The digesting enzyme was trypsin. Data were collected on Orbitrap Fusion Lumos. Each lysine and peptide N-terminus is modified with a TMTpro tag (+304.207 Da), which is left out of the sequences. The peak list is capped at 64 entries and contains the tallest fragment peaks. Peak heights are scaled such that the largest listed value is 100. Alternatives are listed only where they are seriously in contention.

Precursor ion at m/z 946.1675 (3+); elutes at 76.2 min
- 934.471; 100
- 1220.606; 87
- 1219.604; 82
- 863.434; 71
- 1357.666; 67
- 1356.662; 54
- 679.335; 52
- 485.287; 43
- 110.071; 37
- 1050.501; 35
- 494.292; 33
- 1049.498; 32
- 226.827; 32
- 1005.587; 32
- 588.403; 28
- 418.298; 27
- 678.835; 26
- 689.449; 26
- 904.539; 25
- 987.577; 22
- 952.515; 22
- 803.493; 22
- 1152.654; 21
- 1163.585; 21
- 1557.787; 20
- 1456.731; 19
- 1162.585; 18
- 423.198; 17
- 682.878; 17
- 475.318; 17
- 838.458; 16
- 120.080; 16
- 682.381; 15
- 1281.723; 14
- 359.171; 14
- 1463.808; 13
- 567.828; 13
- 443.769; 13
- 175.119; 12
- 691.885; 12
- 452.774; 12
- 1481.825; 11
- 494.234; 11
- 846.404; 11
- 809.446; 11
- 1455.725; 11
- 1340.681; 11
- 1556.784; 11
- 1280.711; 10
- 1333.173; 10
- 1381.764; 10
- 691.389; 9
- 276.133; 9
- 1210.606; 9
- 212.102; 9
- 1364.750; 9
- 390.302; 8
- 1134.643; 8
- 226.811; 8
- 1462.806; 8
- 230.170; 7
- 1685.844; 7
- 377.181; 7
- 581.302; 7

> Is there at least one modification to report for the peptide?
Modifications to report: none.

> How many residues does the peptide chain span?
24 residues long.

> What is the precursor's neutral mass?
2835.481 Da, the result of (m/z minus 1.00728) times 3.

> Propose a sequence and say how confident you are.
LGLTNTTFQTVHGLDAPGQFSTAR
Posterior probability: 99%
Could also be: n/a

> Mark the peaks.
imm H (110.071) | imm F (120.080) | y1+ (175.119) | int(FQ) (276.133) | int(TFQ-H2O) (359.171) | int(TFQ) (377.181) | a1+ (390.302) | b1+ (418.298) | int(HGLD) (423.198) | b2+ (475.318) | y5+ (581.302) | b3+ (588.403) | y13++ (678.835) | b4+ (689.449) | b5+ (803.493) | b12++ (809.446) | y8-NH3+ (846.404) | y8+ (863.434) | b6+ (904.539) | y9+ (934.471) | b7-H2O+ (987.577) | b7+ (1005.587) | y10+ (1049.498) | y10+ 13C (1050.501) | b8-H2O+ (1134.643) | b8+ (1152.654) | y11+ (1162.585) | y11+ 13C (1163.585) | y12+ (1219.604) | y12+ 13C (1220.606) | b9+ (1280.711) | b9+ 13C (1281.723) | y13+ (1356.662) | y13+ 13C (1357.666) | b10+ (1381.764) | y14+ (1455.725) | y14+ 13C (1456.731) | b11-H2O+ (1462.806) | b11-NH3+ (1463.808) | y15+ (1556.784)

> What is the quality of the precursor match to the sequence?
Compared with the calculated m/z (946.1686), the error amounts to -1.2 ppm.

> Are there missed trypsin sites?
None present.

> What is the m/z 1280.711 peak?
The annotation at m/z 1280.711 is b9+, which stands for the first 9 residues (LGLTNTTFQ), charge 1+.

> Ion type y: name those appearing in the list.
y1, y5, y8, y9, y10, y11, y12, y13, y14 and y15.